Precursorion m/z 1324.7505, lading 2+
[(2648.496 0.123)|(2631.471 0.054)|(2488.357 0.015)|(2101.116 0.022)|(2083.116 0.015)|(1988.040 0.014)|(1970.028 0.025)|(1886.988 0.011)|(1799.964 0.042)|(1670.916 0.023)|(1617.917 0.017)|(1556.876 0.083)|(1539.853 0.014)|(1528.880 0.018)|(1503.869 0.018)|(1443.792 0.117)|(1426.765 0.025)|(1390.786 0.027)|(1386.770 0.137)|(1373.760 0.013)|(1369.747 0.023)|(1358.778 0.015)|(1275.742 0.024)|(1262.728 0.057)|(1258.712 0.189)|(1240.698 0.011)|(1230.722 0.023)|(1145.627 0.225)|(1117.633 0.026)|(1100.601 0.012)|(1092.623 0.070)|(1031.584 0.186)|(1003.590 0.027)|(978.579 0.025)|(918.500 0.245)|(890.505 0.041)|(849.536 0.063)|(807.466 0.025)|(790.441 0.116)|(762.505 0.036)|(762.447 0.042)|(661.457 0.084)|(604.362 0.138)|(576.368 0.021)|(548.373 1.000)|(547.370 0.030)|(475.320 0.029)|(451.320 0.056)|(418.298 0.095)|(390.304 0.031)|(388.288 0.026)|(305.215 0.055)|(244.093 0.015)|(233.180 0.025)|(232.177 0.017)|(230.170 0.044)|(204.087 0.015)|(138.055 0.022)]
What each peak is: y1 +K[TMTpro] = 451.320, y2 +P = 548.373, y3 +I = 661.457, y4 +T = 762.505, y5 +S = 849.536, y6 +E = 978.579, y7 +N = 1092.623, y9 +GI = 1262.728, y10 +Q = 1390.786, y11 +L = 1503.869, y12 +N = 1617.917, b1 +[TMTpro]-L = 418.298, b2 +G = 475.320, b3 +E = 604.362, b4 +W = 790.441, b5 +Q = 918.500, b6 +L = 1031.584, b7 +N = 1145.627, b8 +L = 1258.712, b9 +Q = 1386.770, b10 +G = 1443.792, b11 +I = 1556.876, b12 +N = 1670.916, b13 +E = 1799.964, b14 +S = 1886.988, b15 +T = 1988.040, b16 +I = 2101.116, y10-17 = 1373.760, b8-18 = 1240.698, b9-17 = 1369.747, b10-17 = 1426.765, b11-17 = 1539.853, b15-18 = 1970.028, b16-18 = 2083.116, a1 = 390.304, a3 = 576.368, a4 = 762.447, a5 = 890.505, a6 = 1003.590, a7 = 1117.633, a8 = 1230.722, a9 = 1358.778, a11 = 1528.880, parent = 2648.496, NE internal = 244.093, cleaved tag = 305.215
Proposed peptides:
#1 [TMTpro]-LGEWQLNLQGINESTIPK[TMTpro]	firm
Formula: C107[13C]14H196N26[15N]4O35; Precursor mass error: +1.3 ppm; Cleavages seen: 17 of 17; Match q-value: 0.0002; From protein: Serine/threonine-protein kinase mTOR (Mtor, P42346); Location: 1754-1771; Species: Rattus norvegicus; Observed mass: 2647.486 Da

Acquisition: Taxon: Rattus norvegicus. Sample details: material: hippocampus; time: aged (70 weeks old at start); tmt mix: ethanol gavage and water gavage rats; fraction: 10. For digestion, trypsin was used. Instrument of acquisition: Q Exactive HF.